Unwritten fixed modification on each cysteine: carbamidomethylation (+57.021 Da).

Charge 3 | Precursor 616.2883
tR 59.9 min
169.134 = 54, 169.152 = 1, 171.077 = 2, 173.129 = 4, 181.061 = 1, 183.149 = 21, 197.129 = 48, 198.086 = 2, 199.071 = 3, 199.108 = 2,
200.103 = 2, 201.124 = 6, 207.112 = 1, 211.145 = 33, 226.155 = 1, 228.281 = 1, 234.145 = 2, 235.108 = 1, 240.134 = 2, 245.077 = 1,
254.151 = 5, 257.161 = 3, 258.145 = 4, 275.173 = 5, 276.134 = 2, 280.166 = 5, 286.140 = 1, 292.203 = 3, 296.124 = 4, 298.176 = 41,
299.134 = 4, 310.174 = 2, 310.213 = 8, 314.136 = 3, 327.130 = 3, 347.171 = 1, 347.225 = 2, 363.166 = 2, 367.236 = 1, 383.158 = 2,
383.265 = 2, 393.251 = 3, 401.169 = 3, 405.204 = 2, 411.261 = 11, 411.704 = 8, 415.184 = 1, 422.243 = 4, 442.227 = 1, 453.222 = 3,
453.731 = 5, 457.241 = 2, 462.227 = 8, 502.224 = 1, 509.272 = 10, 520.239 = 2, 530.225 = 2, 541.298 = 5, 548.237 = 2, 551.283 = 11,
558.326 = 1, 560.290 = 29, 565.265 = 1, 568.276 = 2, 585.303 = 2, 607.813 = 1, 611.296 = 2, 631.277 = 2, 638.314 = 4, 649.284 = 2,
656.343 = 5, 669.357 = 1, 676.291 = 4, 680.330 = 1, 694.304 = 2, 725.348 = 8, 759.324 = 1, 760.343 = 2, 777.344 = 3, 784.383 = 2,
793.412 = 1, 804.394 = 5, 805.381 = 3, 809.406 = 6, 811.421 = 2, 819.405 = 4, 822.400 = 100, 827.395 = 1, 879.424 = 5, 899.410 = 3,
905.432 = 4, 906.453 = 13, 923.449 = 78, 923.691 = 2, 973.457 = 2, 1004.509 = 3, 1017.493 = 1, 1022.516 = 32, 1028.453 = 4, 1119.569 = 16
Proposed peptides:
* KPSEVQDDEYAQFYK (0.90)
Modified residues: none
Molecular formula: C83H119N19O29
Calculated mass: 1845.8421 Da
Matched intensity: 5%
Backbone bonds with an ion: 11 of 14
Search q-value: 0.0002
Neutral mass: 1845.843 Da
Fragment matches: y2 at 310.17; y3 at 457.24; y4 at 585.30; y5 at 656.34; y6 at 819.41; b2 at 226.16; b4 at 442.23; b5 at 541.30; b6 at 669.36; b7 at 784.38; b8 at 899.41; b9 at 1028.45; y4-NH3 at 568.28; y12-NH3 2+ at 759.32; b13-H2O 2+ at 760.34
Likely interfering peptide: IPVTPSESFQK [z=2] - b2 at 211.15; y2 at 275.17; b3 at 310.21; b4 at 411.26; y3 at 422.24; y4 at 509.27; y5 at 638.31; y6 at 725.35; b8 at 811.42; y7 at 822.40; y8 at 923.45; y9 at 1022.52; y10 at 1119.57

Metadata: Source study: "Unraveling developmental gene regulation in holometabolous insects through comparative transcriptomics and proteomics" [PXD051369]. organism=Bombyx mori. Sample conditions: material: whole animal; time: egg, freshly laid (white); stage: egg. The sample was digested using trypsin. Instrument: Orbitrap Exploris 480; fragmentation: HCD.